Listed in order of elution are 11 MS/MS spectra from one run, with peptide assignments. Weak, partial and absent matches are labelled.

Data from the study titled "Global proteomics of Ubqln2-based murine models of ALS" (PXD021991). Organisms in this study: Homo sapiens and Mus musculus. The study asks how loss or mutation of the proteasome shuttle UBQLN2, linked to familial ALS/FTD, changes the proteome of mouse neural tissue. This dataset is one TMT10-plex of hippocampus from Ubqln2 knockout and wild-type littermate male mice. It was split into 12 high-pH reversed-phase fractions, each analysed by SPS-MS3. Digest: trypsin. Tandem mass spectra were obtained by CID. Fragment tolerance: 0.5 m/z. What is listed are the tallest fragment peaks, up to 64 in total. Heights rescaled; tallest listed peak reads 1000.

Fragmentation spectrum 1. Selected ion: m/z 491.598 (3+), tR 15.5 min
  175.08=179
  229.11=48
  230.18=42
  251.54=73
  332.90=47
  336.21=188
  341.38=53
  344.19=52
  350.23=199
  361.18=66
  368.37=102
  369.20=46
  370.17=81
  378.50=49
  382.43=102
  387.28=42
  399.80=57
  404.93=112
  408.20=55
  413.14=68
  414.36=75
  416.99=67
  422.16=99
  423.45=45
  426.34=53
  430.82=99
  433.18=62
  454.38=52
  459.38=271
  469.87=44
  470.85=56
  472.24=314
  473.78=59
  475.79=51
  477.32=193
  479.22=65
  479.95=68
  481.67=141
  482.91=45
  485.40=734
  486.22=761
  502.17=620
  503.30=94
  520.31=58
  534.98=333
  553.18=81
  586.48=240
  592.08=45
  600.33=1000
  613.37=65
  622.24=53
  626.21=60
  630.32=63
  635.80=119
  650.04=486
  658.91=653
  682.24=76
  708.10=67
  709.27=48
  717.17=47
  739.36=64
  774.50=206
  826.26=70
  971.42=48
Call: [TMT6plex]-RPSEGSQPMVR
Reliability: high
Bonds covered: 7 of 10
Measured neutral mass: 1471.772 Da
Fragment assignments: 175.08 (y1), 350.23 (b4 2+ or y6-H2O 2+), 370.17 (b5-NH3 2+ or b5-H2O 2+), 404.93 (y3), 422.16 (b6 2+), 477.32 (b7-H2O 2+), 486.22 (b7 2+), 502.17 (y4), 503.30 (y4 13C), 534.98 (b8 2+), 553.18 (b3-NH3), 600.33 (b9 2+), 630.32 (y5), 650.04 (b10 2+), 717.17 (y6), 774.50 (y7), 971.42 (b7)

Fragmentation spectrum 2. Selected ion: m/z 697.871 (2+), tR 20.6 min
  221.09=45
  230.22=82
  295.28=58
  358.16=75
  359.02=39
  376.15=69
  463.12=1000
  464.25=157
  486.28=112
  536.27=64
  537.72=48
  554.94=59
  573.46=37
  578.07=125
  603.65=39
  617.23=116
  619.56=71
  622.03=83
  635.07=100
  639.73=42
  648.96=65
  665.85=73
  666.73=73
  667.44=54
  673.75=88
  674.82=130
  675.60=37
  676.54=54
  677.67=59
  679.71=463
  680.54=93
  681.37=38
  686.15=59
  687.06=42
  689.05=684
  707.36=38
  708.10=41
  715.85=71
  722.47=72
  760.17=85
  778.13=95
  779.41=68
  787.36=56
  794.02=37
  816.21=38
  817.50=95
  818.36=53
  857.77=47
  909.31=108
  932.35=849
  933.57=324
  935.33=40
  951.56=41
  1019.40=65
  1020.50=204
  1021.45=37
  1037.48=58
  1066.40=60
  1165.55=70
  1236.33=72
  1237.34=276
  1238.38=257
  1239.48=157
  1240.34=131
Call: [TMT6plex]-QQMAEDSK[TMT6plex]
Reliability: high
Bonds covered: 7 of 7
Measured neutral mass: 1393.727 Da
Fragment assignments: 376.15 (y1), 463.12 (y2), 464.25 (y2 13C), 486.28 (b2), 578.07 (y3), 617.23 (b3), 689.05 (precursor-H2O 2+), 707.36 (y4), 760.17 (y5-H2O), 778.13 (y5), 817.50 (b5), 818.36 (b5 13C), 909.31 (y6), 932.35 (b6), 1020.50 (y7-NH3), 1021.45 (y7-NH3 13C), 1037.48 (y7)

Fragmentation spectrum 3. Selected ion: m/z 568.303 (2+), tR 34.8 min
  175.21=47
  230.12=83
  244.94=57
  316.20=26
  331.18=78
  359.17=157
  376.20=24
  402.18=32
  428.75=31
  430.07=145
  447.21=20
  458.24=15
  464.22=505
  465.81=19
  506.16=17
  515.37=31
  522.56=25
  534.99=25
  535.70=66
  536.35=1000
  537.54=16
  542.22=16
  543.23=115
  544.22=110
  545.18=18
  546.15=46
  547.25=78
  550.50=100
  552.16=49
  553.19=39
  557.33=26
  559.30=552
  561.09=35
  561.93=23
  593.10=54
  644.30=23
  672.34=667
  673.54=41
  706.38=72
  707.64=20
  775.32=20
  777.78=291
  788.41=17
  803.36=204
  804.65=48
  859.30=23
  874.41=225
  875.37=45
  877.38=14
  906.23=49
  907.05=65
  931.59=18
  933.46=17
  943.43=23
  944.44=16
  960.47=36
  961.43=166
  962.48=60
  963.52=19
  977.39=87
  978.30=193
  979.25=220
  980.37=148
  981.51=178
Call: [TMT6plex]-EAIEMASR
Reliability: fairly high
Bonds covered: 7 of 7
Measured neutral mass: 1134.591 Da
Fragment assignments: 175.21 (y1), 316.20 (y3-NH3), 331.18 (a1), 359.17 (b1), 402.18 (a2), 430.07 (b2), 464.22 (y4), 515.37 (a3), 543.23 (b3), 559.30 (precursor-H2O 2+), 644.30 (a4), 672.34 (b4), 706.38 (y6), 803.36 (b5), 874.41 (b6), 875.37 (b6 13C), 943.43 (b7-H2O), 961.43 (b7), 962.48 (b7 13C)

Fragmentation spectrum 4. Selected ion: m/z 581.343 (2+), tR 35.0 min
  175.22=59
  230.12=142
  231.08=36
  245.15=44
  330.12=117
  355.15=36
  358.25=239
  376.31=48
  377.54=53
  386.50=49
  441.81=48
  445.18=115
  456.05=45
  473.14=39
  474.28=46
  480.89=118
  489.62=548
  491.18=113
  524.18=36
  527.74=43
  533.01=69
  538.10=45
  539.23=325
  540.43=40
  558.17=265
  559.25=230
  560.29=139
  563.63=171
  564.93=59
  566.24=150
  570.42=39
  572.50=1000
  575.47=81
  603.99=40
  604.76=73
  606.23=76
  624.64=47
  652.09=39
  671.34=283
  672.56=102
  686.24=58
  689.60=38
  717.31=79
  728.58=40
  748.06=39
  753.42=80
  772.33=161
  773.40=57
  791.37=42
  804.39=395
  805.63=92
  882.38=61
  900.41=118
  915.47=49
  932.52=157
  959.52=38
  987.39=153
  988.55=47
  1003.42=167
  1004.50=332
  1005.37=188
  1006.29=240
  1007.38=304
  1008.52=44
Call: [TMT6plex]-QSLLTQSR
Reliability: high
Bonds covered: 7 of 7
Measured neutral mass: 1160.671 Da
Fragment assignments: 330.12 (a1), 358.25 (b1), 445.18 (b2), 473.14 (y4-H2O), 491.18 (y4), 558.17 (b3), 572.50 (precursor-H2O 2+), 671.34 (b4), 717.31 (y6), 772.33 (b5), 773.40 (b5 13C), 804.39 (y7), 882.38 (b6-H2O), 900.41 (b6), 959.52 (a7), 987.39 (b7), 988.55 (b7 13C)

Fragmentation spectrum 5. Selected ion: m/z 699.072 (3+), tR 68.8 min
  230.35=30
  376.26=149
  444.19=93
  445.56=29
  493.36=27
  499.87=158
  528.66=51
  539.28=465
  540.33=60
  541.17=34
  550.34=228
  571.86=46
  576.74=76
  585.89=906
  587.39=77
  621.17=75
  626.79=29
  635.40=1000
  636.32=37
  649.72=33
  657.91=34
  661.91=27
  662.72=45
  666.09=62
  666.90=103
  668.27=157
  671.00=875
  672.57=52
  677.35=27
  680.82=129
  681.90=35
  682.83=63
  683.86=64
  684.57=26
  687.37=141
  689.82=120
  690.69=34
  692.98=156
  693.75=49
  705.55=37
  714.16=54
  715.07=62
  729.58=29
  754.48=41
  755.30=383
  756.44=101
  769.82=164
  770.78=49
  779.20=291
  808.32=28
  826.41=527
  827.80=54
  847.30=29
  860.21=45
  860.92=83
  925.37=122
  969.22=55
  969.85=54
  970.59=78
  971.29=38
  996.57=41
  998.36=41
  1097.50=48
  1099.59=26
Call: [TMT6plex]-K[TMT6plex]PNAETAVASEYK[TMT6plex]
Reliability: high
Bonds covered: 10 of 12
Measured neutral mass: 2094.194 Da
Fragment assignments: 376.26 (y1), 499.87 (b5 2+), 539.28 (y2), 540.33 (y2 13C), 550.34 (b6 2+), 585.89 (b7 2+), 587.39 (b1), 635.40 (b8 2+), 668.27 (y3), 671.00 (b9 2+), 684.57 (b2), 692.98 (precursor-H2O 3+), 755.30 (y4), 756.44 (y4 13C), 769.82 (b11-H2O 2+), 779.20 (b11 2+), 826.41 (y5), 860.92 (b12 2+), 925.37 (y6), 970.59 (a5), 996.57 (y7), 1097.50 (y8), 1099.59 (b6)

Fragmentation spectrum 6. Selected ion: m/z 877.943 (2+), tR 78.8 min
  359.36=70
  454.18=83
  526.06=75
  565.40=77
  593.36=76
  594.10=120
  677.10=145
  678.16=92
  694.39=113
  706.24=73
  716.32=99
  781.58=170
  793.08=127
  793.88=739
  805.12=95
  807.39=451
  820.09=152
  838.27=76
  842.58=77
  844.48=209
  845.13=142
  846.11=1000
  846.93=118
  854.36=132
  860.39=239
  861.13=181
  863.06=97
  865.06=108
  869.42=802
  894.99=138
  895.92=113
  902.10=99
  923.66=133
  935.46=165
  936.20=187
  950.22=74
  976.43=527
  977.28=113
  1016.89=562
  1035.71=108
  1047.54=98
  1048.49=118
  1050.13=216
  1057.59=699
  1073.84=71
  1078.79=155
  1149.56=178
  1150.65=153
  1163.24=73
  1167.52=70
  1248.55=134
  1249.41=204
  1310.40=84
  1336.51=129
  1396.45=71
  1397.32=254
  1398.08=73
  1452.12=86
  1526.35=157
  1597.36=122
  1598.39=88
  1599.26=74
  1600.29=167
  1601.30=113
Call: [TMT6plex]-ESFLNEEAVSASSR
Reliability: fairly high
Bonds covered: 6 of 13
Measured neutral mass: 1753.871 Da
Fragment assignments: 359.36 (b1), 565.40 (a3), 593.36 (b3), 706.24 (b4), 869.42 (precursor-H2O 2+), 935.46 (y9), 1149.56 (b8), 1150.65 (b8 13C), 1248.55 (b9), 1396.45 (y13)

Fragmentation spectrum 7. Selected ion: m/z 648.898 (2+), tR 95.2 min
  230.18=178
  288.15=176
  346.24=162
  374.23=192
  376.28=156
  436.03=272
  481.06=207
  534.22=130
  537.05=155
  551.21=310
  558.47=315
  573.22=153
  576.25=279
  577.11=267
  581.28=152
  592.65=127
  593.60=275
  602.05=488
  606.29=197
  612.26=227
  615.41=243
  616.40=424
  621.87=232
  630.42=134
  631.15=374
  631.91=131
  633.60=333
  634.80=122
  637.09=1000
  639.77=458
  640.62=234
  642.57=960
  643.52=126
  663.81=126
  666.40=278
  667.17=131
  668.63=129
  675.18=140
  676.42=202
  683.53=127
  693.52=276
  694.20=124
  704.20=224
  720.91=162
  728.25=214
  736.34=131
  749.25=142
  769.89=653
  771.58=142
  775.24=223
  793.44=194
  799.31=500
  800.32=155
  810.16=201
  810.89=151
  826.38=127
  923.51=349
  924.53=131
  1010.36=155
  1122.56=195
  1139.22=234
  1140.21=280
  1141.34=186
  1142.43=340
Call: [TMT6plex]-GSPSGLAPILR
Reliability: high
Bonds covered: 8 of 10
Measured neutral mass: 1295.781 Da
Fragment assignments: 288.15 (y2), 346.24 (a2), 374.23 (b2), 558.47 (b4), 615.41 (b5), 639.77 (precursor-H2O 2+), 728.25 (b6), 799.31 (b7), 800.32 (b7 13C), 826.38 (y8), 923.51 (y9), 924.53 (y9 13C), 1122.56 (b10)

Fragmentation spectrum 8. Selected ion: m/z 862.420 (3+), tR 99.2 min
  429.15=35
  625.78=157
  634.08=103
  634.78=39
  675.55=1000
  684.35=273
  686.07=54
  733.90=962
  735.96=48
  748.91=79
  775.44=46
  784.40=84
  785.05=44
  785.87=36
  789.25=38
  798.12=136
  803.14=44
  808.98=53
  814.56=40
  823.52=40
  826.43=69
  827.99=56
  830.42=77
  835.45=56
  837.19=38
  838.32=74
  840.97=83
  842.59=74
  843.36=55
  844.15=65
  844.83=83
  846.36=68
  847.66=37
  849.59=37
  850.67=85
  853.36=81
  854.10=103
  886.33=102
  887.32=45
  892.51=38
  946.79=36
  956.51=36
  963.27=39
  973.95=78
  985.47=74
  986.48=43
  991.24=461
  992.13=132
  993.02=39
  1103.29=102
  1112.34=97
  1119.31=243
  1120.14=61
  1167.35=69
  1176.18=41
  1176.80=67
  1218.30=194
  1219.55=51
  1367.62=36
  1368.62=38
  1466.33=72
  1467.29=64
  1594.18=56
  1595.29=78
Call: [TMT6plex]-QLSSSQGSYTVVQPTDDSLEQS
Reliability: low
Measured neutral mass: 2584.238 Da
Fragment assignments: 675.55 (b11-H2O 2+), 684.35 (b11 2+), 733.90 (b12 2+), 798.12 (b13 2+), 846.36 (b14 2+), 991.24 (y9), 992.13 (y9 13C), 1112.34 (b19 2+), 1119.31 (y10), 1120.14 (y10 13C), 1167.35 (b9), 1218.30 (y11), 1367.62 (b11), 1368.62 (b11 13C)

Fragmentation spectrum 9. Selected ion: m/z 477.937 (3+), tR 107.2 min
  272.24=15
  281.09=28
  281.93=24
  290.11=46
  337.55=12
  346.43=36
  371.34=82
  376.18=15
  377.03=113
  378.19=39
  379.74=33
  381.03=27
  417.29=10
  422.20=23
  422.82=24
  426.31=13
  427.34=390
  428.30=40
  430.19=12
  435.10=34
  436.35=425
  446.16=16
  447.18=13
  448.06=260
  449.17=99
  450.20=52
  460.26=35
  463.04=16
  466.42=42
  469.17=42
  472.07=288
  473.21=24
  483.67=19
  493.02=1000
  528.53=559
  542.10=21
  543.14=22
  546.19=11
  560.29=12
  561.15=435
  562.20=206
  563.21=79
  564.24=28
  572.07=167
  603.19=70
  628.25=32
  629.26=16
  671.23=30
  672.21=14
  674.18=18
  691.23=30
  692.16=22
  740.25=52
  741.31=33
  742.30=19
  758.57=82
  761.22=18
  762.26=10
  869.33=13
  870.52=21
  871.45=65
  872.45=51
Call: [TMT6plex]-QALESILASDR
Reliability: high
Bonds covered: 6 of 10
Measured neutral mass: 1430.789 Da
Fragment assignments: 281.09 (y5 2+), 290.11 (y2), 377.03 (y3), 378.19 (y3 13C), 379.74 (b5 2+), 427.34 (b6-H2O 2+), 436.35 (b6 2+), 448.06 (y4), 449.17 (y4 13C), 472.07 (precursor-H2O 3+), 493.02 (b7 2+), 528.53 (b8 2+), 561.15 (y5), 562.20 (y5 13C), 572.07 (b9 2+), 671.23 (b4), 672.21 (b4 13C), 758.57 (b5), 871.45 (b6)

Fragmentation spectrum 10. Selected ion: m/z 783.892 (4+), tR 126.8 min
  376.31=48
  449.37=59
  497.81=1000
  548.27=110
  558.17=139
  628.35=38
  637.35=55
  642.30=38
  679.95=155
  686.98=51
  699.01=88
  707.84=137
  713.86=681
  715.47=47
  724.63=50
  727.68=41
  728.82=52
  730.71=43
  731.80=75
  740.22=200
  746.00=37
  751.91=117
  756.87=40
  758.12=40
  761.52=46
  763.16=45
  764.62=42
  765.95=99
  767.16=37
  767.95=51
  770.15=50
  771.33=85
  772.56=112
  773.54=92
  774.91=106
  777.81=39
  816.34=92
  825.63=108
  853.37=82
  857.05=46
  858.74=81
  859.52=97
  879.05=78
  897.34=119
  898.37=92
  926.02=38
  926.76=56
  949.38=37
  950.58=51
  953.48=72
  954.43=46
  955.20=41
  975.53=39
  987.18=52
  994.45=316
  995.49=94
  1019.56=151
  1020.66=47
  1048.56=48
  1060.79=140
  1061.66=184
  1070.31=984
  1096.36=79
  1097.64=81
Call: [TMT6plex]-DFHGELALHSLAESDGETPPIEGPGATR
Reliability: fairly high
Bonds covered: 6 of 27
Measured neutral mass: 3131.539 Da
Fragment assignments: 497.81 (y10 2+), 548.27 (y11 2+), 558.17 (y6), 679.95 (b17 3+), 699.01 (y14 2+), 713.86 (b18 3+), 825.63 (b13 2+), 897.34 (y9), 994.45 (y10), 995.49 (y10 13C), 1019.56 (b17 2+), 1070.31 (b18 2+)

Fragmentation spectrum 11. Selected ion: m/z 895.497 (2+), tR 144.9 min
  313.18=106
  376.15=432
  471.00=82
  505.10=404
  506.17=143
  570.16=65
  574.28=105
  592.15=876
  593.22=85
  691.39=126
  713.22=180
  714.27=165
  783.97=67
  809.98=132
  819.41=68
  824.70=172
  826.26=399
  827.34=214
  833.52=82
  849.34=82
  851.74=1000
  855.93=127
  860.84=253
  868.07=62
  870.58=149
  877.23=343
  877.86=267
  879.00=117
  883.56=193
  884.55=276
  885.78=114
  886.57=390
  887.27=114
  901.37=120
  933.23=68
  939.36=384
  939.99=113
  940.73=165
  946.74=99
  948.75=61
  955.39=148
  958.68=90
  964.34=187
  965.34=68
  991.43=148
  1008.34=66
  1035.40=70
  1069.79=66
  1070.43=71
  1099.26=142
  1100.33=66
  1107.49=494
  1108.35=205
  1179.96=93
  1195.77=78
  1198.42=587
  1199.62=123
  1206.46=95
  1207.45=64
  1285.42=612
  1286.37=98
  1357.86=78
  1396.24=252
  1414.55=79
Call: [Acetyl]-SDILLELLC[Carbamidomethyl]VSEK[TMT6plex]
Reliability: high
Bonds covered: 9 of 12
Measured neutral mass: 1788.979 Da
Fragment assignments: 376.15 (y1), 471.00 (b4), 505.10 (y2), 506.17 (y2 13C), 592.15 (y3), 593.22 (y3 13C), 691.39 (y4), 713.22 (b6), 826.26 (b7), 827.34 (b7 13C), 886.57 (precursor-H2O 2+), 939.36 (b8), 964.34 (y6), 965.34 (y6 13C), 1099.26 (b9), 1100.33 (b9 13C), 1198.42 (b10), 1199.62 (b10 13C), 1206.46 (y8), 1207.45 (y8 13C), 1285.42 (b11), 1286.37 (b11 13C), 1414.55 (b12)